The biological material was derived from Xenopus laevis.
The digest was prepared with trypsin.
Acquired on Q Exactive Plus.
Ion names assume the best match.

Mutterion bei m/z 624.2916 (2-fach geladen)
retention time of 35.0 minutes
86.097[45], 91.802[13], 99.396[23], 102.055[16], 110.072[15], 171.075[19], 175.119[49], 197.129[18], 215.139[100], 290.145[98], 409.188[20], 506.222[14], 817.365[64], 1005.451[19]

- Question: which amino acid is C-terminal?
  R = arginine.

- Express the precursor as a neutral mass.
  1246.569 Da, i.e. (m/z − 1.00728) × 2.

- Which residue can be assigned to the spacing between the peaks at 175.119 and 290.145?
  The difference is 115.026, which corresponds to aspartate (D), residue mass 115.027.

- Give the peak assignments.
  175.119  y1
290.145  y2
506.222  y4
817.365  y7
409.188  y7(2+)
1005.451  y9
102.055  a1
215.139  a2
197.129  internal PV
86.097  immonium L/I

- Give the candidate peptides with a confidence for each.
  EISTPVDTN(deam)DR, very high, 99%

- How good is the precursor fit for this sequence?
  The calculated m/z is 624.2911, so the error is +0.7 ppm.